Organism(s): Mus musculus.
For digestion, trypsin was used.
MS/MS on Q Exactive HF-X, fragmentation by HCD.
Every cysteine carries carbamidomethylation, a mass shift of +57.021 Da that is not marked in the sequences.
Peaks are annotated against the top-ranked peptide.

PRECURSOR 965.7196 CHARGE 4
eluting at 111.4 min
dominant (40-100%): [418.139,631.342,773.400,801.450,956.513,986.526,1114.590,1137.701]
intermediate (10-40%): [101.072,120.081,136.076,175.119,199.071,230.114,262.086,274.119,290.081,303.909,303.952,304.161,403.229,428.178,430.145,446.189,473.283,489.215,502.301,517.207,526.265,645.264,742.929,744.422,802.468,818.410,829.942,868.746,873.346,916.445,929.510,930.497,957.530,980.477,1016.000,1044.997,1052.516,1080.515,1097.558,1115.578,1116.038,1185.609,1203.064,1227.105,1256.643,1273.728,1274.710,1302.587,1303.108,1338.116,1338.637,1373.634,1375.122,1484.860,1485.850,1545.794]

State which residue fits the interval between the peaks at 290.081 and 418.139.
Measured gap 128.058 versus residue mass 128.059: a match to glutamine (Q).

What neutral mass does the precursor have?
(m/z − 1.00728) × 4 = 3858.849 Da.

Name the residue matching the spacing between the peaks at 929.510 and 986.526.
gap=57.016; residue=glycine (G); residue mass=57.021

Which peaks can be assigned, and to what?
101.072 -> imm. Q; 120.081 -> imm. F; 136.076 -> imm. Y; 175.119 -> y1+; 262.086 -> a2+; 290.081 -> b2+; 304.161 -> y2+; 403.229 -> y3+; 418.139 -> b3+; 489.215 -> a4+; 502.301 -> y4+; 517.207 -> b4+; 631.342 -> y5+; 645.264 -> b5+; 744.422 -> y6+; 801.450 -> y7+; 868.746 -> b21+++; 929.510 -> y8+; 986.526 -> y9+; 1044.997 -> b17++; 1097.558 -> y10-NH3+; 1114.590 -> y10+; 1185.609 -> y11+; 1256.643 -> y12+; 1302.587 -> b21++; 1338.116 -> b22++; 1373.634 -> b23++

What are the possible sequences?
CEQVQPGYFRPFLDHLTWEAEAAQGQGLEVVER [high]

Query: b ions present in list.
b2, b3, b4, b5, b17, b21, b22 and b23.

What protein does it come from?
Laminin subunit beta-2 (Lamb2, Q61292), residues 555 to 587.

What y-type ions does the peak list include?
y1, y2, y3, y4, y5, y6, y7, y8, y9, y10, y11 and y12.

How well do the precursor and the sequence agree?
The deviation from the calculated m/z of 965.7179 is +1.8 ppm.